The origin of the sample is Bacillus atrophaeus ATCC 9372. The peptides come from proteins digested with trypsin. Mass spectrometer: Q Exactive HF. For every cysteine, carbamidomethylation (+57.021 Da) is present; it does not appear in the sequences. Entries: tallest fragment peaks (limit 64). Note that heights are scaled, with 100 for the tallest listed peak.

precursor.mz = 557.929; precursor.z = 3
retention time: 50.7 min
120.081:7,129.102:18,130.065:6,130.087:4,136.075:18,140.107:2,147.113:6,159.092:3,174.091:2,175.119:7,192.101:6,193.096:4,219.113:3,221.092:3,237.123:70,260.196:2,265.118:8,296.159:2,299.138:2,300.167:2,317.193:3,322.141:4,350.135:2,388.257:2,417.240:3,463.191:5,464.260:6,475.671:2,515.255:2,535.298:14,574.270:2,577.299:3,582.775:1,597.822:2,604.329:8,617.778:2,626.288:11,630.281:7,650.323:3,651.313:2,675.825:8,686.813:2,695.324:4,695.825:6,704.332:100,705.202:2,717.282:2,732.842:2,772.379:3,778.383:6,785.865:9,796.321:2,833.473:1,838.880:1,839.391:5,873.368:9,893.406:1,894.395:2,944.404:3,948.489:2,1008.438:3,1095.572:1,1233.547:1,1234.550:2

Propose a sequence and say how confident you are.
1. TYGVSRDDQDAFAAR, confident

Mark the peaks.
mz,ion
704.332,y(13)^2
237.123,a(2)
136.075,imm. Y
535.298,y(5)
626.288,y(11)^2
785.865,y(14)^2
265.118,b(2)
675.825,y(12)^2
175.119,y(1)
120.081,imm. F
464.260,y(4)
695.825,y(13)-NH3^2
778.383,y(7)
695.324,y(13)-H2O^2
193.096,int. YG-CO
322.141,b(3)
221.092,int. YG
650.323,y(6)
317.193,y(3)
1008.438,y(9)
219.113,int. AF
300.167,y(3)-NH3
617.778,y(11)-NH3^2
894.395,b(8)
1234.550,y(11)-NH3
893.406,y(8)
582.775,y(10)^2
Another precursor seems to contribute: KGYEVFDTKTDGAIK/3 at m/z 557.96, with y(1) 147.113, y(2) 260.196, y(4) 388.257, b(5) 577.299, y(6) 604.329, y(8) 833.473, b(7) 839.391, y(10) 1095.572